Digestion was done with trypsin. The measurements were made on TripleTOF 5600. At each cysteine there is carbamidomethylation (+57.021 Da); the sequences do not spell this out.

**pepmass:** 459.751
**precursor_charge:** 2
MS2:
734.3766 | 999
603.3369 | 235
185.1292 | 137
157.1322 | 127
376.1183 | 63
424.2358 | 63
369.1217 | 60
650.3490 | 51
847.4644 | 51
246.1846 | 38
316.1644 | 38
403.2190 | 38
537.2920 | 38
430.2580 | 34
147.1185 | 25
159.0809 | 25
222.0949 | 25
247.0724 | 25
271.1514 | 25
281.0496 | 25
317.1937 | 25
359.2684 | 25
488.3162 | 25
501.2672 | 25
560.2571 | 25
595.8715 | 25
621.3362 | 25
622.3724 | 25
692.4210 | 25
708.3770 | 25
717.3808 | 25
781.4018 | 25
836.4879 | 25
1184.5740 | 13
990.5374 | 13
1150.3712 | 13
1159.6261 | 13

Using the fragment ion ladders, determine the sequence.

The precursor at m/z 459.751, charge 2+, has a neutral mass of 917.487 Da.

y series, C-terminal end first, starting from the mass of water plus a proton (19.018):
y2 246.1846: +227.1668 = a gap that may be K + V (this step gives no order)
y3 359.2684: +113.0838 = L/I
y4 488.3162: +129.0478 = E
y5 603.3369: +115.0207 = D
y6 734.3766: +131.0397 = M
y7 847.4644: +113.0878 = L/I
Delta mass, final y ion to intact peptide (MH+): 71.03 = A

b series | from N-terminus | start H+ (1.007):
b2 185.1292: +184.1219 = a gap that may be A + L/I (this step gives no order)
b3 316.1644: +131.0352 = M

That gives ALMDEL<227.1668>; these steps do not settle the rest. I and L are not distinguished.

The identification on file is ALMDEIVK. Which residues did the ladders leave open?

227.1668: VK, 227.163 by calculation
The whole peptide comes to 917.489 Da, against 917.487 measured.

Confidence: firm, 99%
Fragment ions:
* 734.3766 = y6
* 603.3369 = y5
* 185.1292 = b2
* 157.1322 = a2
* 376.1183 = internal MDE
* 424.2358 = y7^2
* 847.4644 = y7
* 246.1846 = y2
* 316.1644 = b3
* 359.2684 = y3
* 488.3162 = y4